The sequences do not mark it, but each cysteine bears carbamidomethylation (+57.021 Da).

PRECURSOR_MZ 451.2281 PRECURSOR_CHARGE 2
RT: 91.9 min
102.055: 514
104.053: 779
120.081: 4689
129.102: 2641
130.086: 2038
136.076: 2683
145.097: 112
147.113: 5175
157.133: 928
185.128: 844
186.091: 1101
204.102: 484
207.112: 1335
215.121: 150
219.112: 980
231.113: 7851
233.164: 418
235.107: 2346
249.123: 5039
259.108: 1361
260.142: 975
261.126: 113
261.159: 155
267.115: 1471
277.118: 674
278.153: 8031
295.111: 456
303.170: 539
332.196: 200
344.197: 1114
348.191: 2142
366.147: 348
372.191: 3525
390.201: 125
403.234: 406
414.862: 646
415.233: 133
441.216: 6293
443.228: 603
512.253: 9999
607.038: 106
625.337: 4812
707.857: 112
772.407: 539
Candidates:
1. EFLAYMK 99%
Modifications: none
Molecular formula: C43H64N8O11S
Precursor mass error: +0.1 ppm
Source protein: ATP-citrate synthase (ATP-citrate (Pro-S-)-lyase) (NAMH_0714, B9L917)
Residues: 473-479
Precursor neutral mass: 900.442 Da
Stretches of unproven order: none
Assigned peaks:
147.113: y1
278.153: y2
441.216: y3
512.253: y4
625.337: y5
772.407: y6
277.118: b2
390.201: b3
129.102: y1-18
130.086: y1-17
260.142: y2-18
261.126: y2-17
259.108: b2-18
372.191: b3-18
443.228: b4-18
102.055: a1
249.123: a2
157.133: internal LA-28
185.128: internal LA
207.112: internal AY-28
233.164: internal FL-28
235.107: internal AY
261.159: internal FL
267.115: internal YM-28
295.111: internal YM
332.196: internal FLA
348.191: internal LAY
366.147: internal AYM
104.053: immonium M
120.081: immonium F
136.076: immonium Y

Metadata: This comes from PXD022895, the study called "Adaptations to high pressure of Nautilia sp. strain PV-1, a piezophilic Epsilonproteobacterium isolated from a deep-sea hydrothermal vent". Source organism: Nautilia sp. PV-1. Experimental condition: strain: PV-1; material: cells; genome: NZ_CP026530. Digested with trypsin. Measurements were performed with Q Exactive HF as the instrument.